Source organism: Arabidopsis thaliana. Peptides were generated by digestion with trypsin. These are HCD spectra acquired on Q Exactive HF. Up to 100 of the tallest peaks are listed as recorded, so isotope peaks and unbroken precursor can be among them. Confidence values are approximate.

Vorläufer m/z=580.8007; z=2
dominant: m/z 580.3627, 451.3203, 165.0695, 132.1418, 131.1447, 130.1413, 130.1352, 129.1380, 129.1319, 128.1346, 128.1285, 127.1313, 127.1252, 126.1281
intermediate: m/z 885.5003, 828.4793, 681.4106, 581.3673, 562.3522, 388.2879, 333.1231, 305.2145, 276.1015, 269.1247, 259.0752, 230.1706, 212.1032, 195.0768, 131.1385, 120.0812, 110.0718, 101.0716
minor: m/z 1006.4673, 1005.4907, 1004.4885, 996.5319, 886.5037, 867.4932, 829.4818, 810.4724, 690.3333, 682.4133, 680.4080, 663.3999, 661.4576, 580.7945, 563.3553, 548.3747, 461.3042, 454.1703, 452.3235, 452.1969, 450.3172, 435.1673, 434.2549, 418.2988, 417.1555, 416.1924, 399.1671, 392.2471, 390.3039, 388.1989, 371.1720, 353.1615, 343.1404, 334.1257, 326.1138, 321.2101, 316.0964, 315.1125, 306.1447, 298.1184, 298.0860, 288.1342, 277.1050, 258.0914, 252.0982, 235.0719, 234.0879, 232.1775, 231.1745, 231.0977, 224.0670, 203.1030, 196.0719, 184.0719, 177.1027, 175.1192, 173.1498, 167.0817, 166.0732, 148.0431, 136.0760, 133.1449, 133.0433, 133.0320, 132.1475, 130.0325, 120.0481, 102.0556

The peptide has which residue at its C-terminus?
That is lysine (K).

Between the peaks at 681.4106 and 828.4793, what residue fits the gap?
Between the peaks lies a gap of 147.0687, matching phenylalanine (F), for which the residue mass is 147.0684.

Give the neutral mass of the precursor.
The neutral mass is 1159.587 Da, from (m/z − 1.00728) × 2.

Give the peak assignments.
451.3203 is y1 +K[+304.2071], 681.4106 is y3 +TE, 828.4793 is y4 +F, 885.5003 is y5 +G, 276.1015 is b2 +M[+15.9949]Q, 333.1231 is b3 +G, 562.3522 is y2-H2O, 663.3999 is y3-H2O, 810.4724 is y4-H2O, 867.4932 is y5-H2O, 996.5319 is y6-NH3, 212.1032 is b2-CH4SO, 258.0914 is b2-H2O, 259.0752 is b2-NH3, 269.1247 is b3-CH4SO, 315.1125 is b3-H2O, 316.0964 is b3-NH3, 416.1924 is b4-CH4SO, 120.0481 is a1, 203.1030 is int(TE-CO), 231.0977 is int(TE), 288.1342 is int(GFT-H2O), 306.1447 is int(GFT), 101.0716 is Q immonium, 102.0556 is E immonium, 120.0812 is F immonium, 305.2145 is cleaved tag, 126.1281 is tag reporter, 127.1252 is tag reporter, 127.1313 is tag reporter, 128.1285 is tag reporter, 128.1346 is tag reporter, 129.1319 is tag reporter, 129.1380 is tag reporter, 130.1352 is tag reporter, 130.1413 is tag reporter, 131.1385 is tag reporter, 131.1447 is tag reporter, 132.1418 is tag reporter, 132.1475 is tag reporter, 133.1449 is tag reporter, 277.1050 is b2 isotope, 334.1257 is b3 isotope, 452.3235 is y1 isotope, 563.3553 is y2-H2O isotope, 682.4133 is y3 isotope, 829.4818 is y4 isotope, 886.5037 is y5 isotope

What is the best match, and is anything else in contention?
1. M[+15.9949]QGFTEK[+304.2071] - probable

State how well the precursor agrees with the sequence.
That is an error of 0.0 ppm, since the calculated m/z is 580.8007.